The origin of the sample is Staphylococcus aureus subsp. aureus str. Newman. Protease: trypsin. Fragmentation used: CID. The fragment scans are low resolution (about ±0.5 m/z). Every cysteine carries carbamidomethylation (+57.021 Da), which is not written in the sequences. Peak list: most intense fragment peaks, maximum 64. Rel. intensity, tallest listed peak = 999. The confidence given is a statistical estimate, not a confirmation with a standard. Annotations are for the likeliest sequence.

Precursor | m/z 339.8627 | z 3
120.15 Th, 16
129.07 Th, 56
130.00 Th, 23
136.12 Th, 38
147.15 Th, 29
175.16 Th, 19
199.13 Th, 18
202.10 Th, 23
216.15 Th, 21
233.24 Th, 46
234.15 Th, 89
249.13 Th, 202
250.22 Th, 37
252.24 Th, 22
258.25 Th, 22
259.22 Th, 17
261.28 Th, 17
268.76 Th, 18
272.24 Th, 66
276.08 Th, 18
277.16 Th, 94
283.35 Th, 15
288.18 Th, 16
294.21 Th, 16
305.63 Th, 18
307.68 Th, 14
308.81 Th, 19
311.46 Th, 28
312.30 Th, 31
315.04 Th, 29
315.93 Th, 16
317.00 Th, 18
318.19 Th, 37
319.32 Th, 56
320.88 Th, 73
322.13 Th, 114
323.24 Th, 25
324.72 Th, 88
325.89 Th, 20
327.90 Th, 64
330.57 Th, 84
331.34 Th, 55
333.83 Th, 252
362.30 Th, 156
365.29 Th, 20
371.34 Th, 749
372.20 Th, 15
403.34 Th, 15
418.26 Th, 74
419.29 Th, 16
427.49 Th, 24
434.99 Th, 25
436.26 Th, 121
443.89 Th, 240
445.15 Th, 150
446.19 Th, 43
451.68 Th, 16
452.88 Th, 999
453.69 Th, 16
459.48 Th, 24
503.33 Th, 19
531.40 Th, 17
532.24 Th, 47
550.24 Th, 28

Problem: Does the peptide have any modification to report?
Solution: The answer is no.

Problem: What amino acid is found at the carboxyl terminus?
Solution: It is lysine (K).

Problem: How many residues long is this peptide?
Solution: 8 residues in total.

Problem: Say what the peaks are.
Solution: 147.15 y1+ +K, 252.24 y4++ +LKD, 320.88 y5++ +H, 371.34 y6++ +T, 452.88 y7++ +Y, 277.16 b2+ +LY, 258.25 b4++ +TH, 436.26 b7++ +LKD, 362.30 y6-H2O++, 443.89 y7-H2O++, 249.13 a2+ or b4-H2O++, 333.83 prec-H2O+++, 136.12 imm(Y)

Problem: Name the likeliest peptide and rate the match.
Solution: LYTHLKDK [0.99]

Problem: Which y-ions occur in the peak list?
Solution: y1, y4, y5, y6 and y7.

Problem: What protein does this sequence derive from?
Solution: nitric oxide dioxygenase (NWMN_0175, A0A0H3K6G1), residues 316 to 323.

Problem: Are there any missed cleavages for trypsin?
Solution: Missed cleavages: 1; C-terminal to K6.